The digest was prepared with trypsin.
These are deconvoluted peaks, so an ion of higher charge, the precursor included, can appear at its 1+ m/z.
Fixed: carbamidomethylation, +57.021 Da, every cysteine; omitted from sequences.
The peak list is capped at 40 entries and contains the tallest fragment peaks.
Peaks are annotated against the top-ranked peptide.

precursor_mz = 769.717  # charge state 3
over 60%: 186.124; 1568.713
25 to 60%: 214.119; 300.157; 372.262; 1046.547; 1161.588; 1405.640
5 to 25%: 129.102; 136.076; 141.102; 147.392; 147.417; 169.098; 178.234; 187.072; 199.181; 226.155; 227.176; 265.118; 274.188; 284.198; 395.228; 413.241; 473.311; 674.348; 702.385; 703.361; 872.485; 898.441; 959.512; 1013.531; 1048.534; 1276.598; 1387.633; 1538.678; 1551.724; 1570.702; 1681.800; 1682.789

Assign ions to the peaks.
372.262: y3, 473.311: y4, 702.385: y6, 872.485: y8, 959.512: y9, 1046.547: y10, 1161.588: y11, 1276.598: y12, 1405.640: y13, 1568.713: y14, 1681.800: y15, 214.119: b2, 129.102: y1-H2O, 1387.633: y13-H2O, 1013.531: b9-H2O, 186.124: a2, 187.072: int(EG), 199.181: int(LL-CO), 226.155: int(PK), 227.176: int(LL), 284.198: int(GLL), 300.157: int(EGL), 413.241: int(EGLL), 136.076: imm. Y, 1682.789: y15+i

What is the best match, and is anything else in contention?
1) NVEGLLIYEDDSSGLNDTPKK, 99%